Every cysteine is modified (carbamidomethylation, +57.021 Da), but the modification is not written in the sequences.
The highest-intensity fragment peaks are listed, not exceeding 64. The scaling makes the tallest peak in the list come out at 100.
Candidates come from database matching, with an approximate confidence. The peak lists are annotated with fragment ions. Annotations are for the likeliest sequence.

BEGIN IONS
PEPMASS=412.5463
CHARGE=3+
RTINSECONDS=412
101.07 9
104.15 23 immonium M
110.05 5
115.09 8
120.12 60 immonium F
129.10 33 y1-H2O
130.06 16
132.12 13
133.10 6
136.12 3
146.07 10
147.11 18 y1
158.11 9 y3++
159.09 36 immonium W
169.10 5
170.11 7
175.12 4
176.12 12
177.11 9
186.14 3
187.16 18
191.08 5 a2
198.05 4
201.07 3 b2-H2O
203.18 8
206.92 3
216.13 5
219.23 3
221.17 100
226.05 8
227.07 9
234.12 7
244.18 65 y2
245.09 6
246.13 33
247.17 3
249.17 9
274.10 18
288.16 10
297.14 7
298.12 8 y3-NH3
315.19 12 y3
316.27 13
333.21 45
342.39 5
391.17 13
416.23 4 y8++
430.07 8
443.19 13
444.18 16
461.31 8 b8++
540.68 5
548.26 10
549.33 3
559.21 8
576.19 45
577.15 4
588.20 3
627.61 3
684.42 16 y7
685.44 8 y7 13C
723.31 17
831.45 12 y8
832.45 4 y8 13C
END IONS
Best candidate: MSWFGSKPAPK
Conf.: secure, 99%
PTMs: none | Formula: C58H86N14O14S | Precursor mass error: +0.2 ppm | Intensity explained: 36% | Bond coverage: 5 of 10 | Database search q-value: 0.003

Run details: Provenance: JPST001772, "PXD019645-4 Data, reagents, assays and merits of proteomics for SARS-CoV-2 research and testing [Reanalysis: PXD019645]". Enzyme: trypsin. These spectra were measured on Orbitrap Fusion Lumos. Fragment tolerance: 0.5 m/z.